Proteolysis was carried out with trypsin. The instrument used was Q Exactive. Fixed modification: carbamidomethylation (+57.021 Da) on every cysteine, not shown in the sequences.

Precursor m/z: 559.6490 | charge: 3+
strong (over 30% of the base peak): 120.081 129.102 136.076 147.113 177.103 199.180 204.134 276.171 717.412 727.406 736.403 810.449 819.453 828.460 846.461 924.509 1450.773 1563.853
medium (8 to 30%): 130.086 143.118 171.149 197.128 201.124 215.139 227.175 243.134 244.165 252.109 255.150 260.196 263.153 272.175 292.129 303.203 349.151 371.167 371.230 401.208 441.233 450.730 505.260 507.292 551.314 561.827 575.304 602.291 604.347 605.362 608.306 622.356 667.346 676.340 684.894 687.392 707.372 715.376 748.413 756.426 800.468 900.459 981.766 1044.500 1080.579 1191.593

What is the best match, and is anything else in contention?
LIDRTQTLNAYQIK
Confidence in the match: 99%
Competing matches: n/a

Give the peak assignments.
147.113 (y1), 260.196 (y2), 551.314 (y4), 622.356 (y5), 736.403 (y6), 1450.773 (y12), 1563.853 (y13), 227.175 (b2), 727.406 (b6), 828.460 (b7), 129.102 (y1-H2O), 130.086 (y1-NH3), 371.230 (y3-NH3), 810.449 (b7-H2O), 924.509 (b8-NH3), 199.180 (a2), 197.128 (TL-H2O internal), 215.139 (TL internal), 292.129 (YQ internal), 349.151 (NAY internal), 136.076 (imm(Y))

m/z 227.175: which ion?
That's b2 at m/z 227.175, in other words the first 2 residues (LI), charge 1+.